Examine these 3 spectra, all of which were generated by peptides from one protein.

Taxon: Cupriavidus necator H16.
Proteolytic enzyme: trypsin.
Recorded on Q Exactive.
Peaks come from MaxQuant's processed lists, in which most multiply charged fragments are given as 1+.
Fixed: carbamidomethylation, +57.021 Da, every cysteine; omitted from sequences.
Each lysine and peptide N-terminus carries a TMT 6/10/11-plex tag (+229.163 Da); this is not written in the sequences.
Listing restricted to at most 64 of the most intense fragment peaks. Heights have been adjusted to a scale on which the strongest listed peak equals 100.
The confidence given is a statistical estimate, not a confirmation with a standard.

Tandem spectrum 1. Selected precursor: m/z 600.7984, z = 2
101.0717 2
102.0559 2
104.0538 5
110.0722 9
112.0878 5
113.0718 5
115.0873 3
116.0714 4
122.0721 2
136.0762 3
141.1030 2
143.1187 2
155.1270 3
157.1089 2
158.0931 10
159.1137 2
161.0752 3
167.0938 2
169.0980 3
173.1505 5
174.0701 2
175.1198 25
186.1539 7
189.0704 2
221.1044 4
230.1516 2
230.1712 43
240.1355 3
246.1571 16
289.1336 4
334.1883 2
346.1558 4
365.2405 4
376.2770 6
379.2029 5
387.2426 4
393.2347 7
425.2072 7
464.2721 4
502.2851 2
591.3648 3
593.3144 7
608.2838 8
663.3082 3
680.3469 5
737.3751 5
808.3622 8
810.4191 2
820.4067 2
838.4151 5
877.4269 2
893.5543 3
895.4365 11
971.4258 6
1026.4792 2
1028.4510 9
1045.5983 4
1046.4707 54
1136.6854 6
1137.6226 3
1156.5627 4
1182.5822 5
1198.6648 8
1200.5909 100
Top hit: YAESGTGMR 0.99
Ions assigned: imm E 102.0559 | imm M 104.0538 | imm R-NH3 112.0878 | imm Y 136.0762 | y1-H2O 157.1089 | y1-NH3 158.0931 | y1 175.1198 | cleaved tag 230.1712 | y2-NH3 289.1336 | y3-NH3 346.1558 | a1 365.2405 | b1 393.2347 | b2 464.2721 | b3 593.3144 | y6 608.2838 | b4 680.3469 | b5 737.3751 | y8 808.3622 | a6 810.4191 | b6-H2O 820.4067 | b6 838.4151 | b7-H2O 877.4269 | b7 895.4365 | b8 1026.4792 | prec 1200.5909

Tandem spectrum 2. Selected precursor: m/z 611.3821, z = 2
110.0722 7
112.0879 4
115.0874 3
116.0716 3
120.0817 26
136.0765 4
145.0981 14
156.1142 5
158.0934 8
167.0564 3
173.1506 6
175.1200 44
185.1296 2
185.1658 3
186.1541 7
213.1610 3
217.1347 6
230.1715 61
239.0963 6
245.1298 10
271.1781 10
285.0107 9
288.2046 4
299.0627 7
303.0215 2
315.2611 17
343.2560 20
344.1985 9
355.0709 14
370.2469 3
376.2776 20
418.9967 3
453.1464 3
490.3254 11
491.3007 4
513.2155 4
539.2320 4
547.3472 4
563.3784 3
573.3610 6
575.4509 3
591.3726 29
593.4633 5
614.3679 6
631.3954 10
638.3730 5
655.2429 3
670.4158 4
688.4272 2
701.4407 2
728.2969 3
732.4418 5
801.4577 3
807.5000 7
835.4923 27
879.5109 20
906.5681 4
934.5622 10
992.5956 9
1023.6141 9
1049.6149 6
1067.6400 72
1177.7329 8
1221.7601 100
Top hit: IFTPFVLR 0.99
Ions assigned: imm R-NH3 112.0879 | imm F 120.0817 | y1-NH3 158.0934 | y1 175.1200 | cleaved tag 230.1715 | y2-NH3 271.1781 | y2 288.2046 | a1 315.2611 | b1 343.2560 | internal PFV 344.1985 | y3-NH3 370.2469 | b2 490.3254 | a3 563.3784 | b3-H2O 573.3610 | b3 591.3726 | y5-NH3 614.3679 | y5 631.3954 | b4-H2O 670.4158 | b4 688.4272 | y6 732.4418 | a5 807.5000 | b5 835.4923 | y7 879.5109 | a6 906.5681 | b6 934.5622 | prec 1221.7601

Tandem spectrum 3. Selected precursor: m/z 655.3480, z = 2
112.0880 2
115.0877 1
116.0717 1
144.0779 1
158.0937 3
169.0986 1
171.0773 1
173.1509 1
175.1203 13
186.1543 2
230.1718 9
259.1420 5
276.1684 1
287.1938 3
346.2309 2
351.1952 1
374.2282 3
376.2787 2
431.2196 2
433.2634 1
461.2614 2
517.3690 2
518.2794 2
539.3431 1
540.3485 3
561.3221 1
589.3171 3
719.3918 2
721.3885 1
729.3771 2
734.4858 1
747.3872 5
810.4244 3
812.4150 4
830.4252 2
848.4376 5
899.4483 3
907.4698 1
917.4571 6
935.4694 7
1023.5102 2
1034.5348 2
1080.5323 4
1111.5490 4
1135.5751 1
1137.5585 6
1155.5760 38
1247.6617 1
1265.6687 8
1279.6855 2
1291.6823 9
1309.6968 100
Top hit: GSSGAGTTSVTR 0.99
Ions assigned: imm R-NH3 112.0880 | y1-NH3 158.0937 | y1 175.1203 | cleaved tag 230.1718 | y2-NH3 259.1420 | y2 276.1684 | b1 287.1938 | a2 346.2309 | b2 374.2282 | a3 433.2634 | b3 461.2614 | b4 518.2794 | a5 561.3221 | b5 589.3171 | a7 719.3918 | y7 721.3885 | b7-H2O 729.3771 | b7 747.3872 | b8-H2O 830.4252 | b8 848.4376 | a9 907.4698 | b9-H2O 917.4571 | b9 935.4694 | y11 1023.5102 | b10 1034.5348 | b11 1135.5751 | prec 1309.6968

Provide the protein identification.
Phosphoribulokinase, plasmid (cfxP, P19924).

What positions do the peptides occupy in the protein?
GSSGAGTTSVTR (12-23), YAESGTGMR (87-95), IFTPFVLR (275-282).

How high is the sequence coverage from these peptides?
Coverage 10% (29/292 residues).